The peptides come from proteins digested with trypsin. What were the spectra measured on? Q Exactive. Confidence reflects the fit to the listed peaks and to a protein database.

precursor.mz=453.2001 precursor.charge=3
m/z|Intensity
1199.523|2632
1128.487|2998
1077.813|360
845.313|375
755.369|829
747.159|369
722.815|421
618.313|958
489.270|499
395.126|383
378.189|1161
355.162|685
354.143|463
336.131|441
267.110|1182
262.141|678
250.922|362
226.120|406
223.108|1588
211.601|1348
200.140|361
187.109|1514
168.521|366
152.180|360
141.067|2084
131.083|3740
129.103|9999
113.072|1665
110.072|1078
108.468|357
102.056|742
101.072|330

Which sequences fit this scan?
{"GTADEEHEVQDK": "99%"}

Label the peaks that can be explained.
y2 at 262.141, y4 at 489.270, y5 at 618.313, y6 at 755.369, y6++ at 378.189, y9 at 1128.487, y10 at 1199.523, y1-H2O at 129.103, b2-H2O at 141.067, a2 at 131.083, int(EH) at 267.110, Imm-Q at 101.072, Imm-E at 102.056, Imm-H at 110.072

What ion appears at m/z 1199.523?
The ion y10 gives the peak at m/z 1199.523; it corresponds to the last 10 residues (ADEEHEVQDK), charge 1+.

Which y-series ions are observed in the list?
y2, y4, y5, y6, y9 and y10.

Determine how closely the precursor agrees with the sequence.
-0.6 ppm, based on a calculated m/z of 453.2004.

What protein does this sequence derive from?
Uncharacterized PIN and TRAM-domain containing protein YacL (yacL, Q06754), residues 154 to 165.